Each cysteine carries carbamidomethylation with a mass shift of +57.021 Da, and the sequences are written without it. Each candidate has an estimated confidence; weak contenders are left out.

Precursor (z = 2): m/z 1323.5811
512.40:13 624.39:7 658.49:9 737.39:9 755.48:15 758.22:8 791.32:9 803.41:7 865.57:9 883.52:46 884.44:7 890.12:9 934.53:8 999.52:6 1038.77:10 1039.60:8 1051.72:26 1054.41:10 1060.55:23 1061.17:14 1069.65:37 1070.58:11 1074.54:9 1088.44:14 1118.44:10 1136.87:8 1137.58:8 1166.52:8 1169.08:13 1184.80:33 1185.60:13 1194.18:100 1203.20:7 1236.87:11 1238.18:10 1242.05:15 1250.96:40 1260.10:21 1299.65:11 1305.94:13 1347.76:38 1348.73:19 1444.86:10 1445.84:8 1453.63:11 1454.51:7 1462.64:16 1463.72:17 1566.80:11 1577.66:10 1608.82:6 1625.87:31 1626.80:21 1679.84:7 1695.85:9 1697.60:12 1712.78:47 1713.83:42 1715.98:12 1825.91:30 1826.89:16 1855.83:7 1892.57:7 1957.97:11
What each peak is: 512.40 [y4]; 755.48 [y6]; 883.52 [y7]; 1069.65 [y9]; 1184.80 [y10]; 1347.76 [y11]; 1625.87 [y13]; 1712.78 [y14]; 1825.91 [y15]; 1060.55 [y17²⁺]; 1118.44 [y18²⁺]; 934.53 [b7]; 1299.65 [b10]; 1577.66 [b12]; 1194.18 [b19²⁺]; 1250.96 [b20²⁺]; 737.39 [y6-H2O]; 865.57 [y7-H2O]; 1608.82 [y13-NH3]; 1695.85 [y14-NH3]; 803.41 [b6-H2O]; 1166.52 [b9-H2O]; 1051.72 [y9-H2O or y17-H2O²⁺]; 1444.86 [b11-H2O or y12-H2O]; 1462.64 [b11 or y12]; 884.44 [y7 M+1]; 1070.58 [y9 M+1]; 1185.60 [y10 M+1]; 1348.73 [y11 M+1]; 1626.80 [y13 M+1]; 1713.83 [y14 M+1]; 1826.89 [y15 M+1]
Candidate: YFTDYMLSYDYDADKGWHDLK, 0.99
Molecular formula: C123H164N26O38S; Calculated mass: 2645.1421 Da; Matched intensity: 69%; Bond coverage: 13 of 20; Taxon: Staphylococcus aureus

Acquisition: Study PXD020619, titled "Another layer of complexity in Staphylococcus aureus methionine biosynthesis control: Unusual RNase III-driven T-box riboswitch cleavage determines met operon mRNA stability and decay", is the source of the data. The sample was sourced from Staphylococcus aureus subsp. aureus str. Newman. Digestion enzyme: trypsin. How were the ions fragmented? By CID. The fragment scans are low resolution (about ±0.5 m/z).